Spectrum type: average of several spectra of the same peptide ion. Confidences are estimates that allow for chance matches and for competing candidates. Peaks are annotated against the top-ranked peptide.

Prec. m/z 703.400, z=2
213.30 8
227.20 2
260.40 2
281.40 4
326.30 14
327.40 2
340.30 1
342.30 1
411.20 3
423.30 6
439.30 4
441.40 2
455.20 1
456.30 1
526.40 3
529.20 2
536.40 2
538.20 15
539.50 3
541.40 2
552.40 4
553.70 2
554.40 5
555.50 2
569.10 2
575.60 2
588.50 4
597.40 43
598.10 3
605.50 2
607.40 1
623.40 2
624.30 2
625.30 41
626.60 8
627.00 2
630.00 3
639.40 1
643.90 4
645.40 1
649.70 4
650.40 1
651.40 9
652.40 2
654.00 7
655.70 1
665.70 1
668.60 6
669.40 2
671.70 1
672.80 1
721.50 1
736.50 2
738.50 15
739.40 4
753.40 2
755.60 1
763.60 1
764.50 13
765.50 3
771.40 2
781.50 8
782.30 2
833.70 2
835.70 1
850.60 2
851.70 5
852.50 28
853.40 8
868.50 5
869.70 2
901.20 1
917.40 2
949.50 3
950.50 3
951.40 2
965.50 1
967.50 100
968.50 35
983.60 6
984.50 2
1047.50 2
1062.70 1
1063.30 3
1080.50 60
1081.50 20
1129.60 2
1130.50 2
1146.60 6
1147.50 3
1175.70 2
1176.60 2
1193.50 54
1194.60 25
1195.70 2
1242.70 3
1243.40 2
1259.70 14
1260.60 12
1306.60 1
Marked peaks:
423.30	y3 +YIK
538.20	y4 +D
625.30	y5 +S
738.50	y6 +L
852.50	y7 +N
967.50	y8 +D
1080.50	y9 +L
1193.50	y10 +L
597.40	y10^2+
654.00	y11^2+ +L
213.30	b2 +VL
326.30	b3 +L
439.30	b4 +L
554.40	b5 +D
781.50	b7 +NL
868.50	b8 +S
983.60	b9 +D
1146.60	b10 +Y
1259.70	b11 +I
949.50	y8-18
950.50	y8-17
651.40	b6-17
764.50	b7-17
1129.60	b10-17
1242.70	b11-17
526.40	a5
555.50	b5 isotope
652.40	b6-17 isotope
739.40	y6 isotope
765.50	b7-17 isotope
853.40	y7 isotope
951.40	y8-17 isotope
968.50	y8 isotope
984.50	b9 isotope
1081.50	y9 isotope
1147.50	b10 isotope
1194.60	y10 isotope
1260.60	b11 isotope
Best hit: VLLLDNLSDYIK
Confidence: firm
Modified residues: none
Formula: C65H108N14O20
Calculated monoisotopic mass: 1404.7864 Da
Species: Escherichia coli
Residues whose order the peaks leave open: none

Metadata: This sample is of Escherichia coli origin. Frag. method: CID. Fragment masses are of low resolution, good to about 0.5 m/z.